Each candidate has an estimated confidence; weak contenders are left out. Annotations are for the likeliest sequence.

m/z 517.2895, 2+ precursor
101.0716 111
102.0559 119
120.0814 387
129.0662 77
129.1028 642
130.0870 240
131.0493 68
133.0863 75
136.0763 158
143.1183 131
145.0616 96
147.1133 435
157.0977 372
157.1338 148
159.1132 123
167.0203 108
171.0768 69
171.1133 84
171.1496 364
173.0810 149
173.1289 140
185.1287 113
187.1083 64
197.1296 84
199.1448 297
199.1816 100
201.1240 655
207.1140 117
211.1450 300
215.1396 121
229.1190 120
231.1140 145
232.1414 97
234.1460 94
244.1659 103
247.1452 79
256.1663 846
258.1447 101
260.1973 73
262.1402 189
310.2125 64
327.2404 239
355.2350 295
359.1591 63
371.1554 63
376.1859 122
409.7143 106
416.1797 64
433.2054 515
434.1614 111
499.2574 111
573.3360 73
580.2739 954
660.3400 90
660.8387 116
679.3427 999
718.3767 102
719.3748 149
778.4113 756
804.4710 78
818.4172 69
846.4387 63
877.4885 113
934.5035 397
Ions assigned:
- y1 +K, 147.11
- y2 +D, 262.14
- y3 +N, 376.19
- y4 +G, 433.21
- y5 +F, 580.27
- y6 +V, 679.34
- y7 +V, 778.41
- y8 +V, 877.49
- y9 +G, 934.50
- b2 +VG, 157.10
- b3 +V, 256.17
- b4 +V, 355.24
- y1-NH3, 130.09
- y3-NH3, 359.16
- y4-NH3, 416.18
- a2, 129.10
- a4, 327.24
- internal VV-CO, 171.15
- internal VV, 199.14
- internal VF, 247.15
- imm F, 120.08
Suggested sequence: VGVVVFGNDK (confidence 99%)
Modified residues: none; Monoisotopic mass: 1032.5604 Da; Explained intensity: 62%; Protein match: ATP synthase F(1) complex subunit alpha, mitochondrial (ATP5F1A, P25705); Taxon: Homo sapiens; Neutral mass: 1032.564 Da

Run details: The analysed material came from Homo sapiens. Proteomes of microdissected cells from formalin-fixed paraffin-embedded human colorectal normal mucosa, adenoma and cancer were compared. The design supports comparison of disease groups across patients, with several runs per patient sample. Sample conditions: material: colorectal tissue, microdissected cells (FFPE); clinical group: normal mucosa. The spectra were recorded with HCD fragmentation.